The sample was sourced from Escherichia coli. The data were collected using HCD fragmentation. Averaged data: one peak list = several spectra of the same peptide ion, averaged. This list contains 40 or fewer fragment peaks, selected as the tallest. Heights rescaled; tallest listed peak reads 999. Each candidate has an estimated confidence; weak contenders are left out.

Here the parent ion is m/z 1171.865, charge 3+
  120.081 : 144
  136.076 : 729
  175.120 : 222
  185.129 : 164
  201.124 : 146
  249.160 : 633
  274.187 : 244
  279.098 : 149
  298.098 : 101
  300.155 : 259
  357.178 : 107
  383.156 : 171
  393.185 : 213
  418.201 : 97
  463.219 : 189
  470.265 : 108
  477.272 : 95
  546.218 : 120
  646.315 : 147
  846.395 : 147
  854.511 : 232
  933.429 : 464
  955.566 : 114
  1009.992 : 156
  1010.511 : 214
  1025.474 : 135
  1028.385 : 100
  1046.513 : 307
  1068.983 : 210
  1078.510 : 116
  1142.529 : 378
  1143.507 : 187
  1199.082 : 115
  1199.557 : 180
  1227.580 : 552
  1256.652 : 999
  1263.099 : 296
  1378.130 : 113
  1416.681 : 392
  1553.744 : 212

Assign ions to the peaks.
y(1) = 175.120, y(2) = 274.187, y(5) = 646.315, y(7) = 846.395, y(8) = 933.429, y(9) = 1046.513, y(11) = 1256.652, y(12) = 1416.681, y(13) = 1553.744, y(17)^2+ = 1025.474, y(18)^2+ = 1068.983, y(19)^2+ = 1142.529, y(20)^2+ = 1199.082, y(21)^2+ = 1227.580, y(22)^2+ = 1263.099, int. LA = 185.129, int. LS = 201.124, int. YD = 279.098, int. HC[+57.0215] = 298.098, int. DLA = 300.155, int. DLAG = 357.178, int. YDLA = 463.219, F immonium = 120.081, Y immonium = 136.076

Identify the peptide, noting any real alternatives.
M[+15.9949]CAYLYDLAGLFSGFYEHC[+57.0215]PILSAENEEVR (prob. 99%)

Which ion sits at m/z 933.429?
m/z 933.429 corresponds to y(8), i.e. the last 8 residues (SAENEEVR), charge 1+.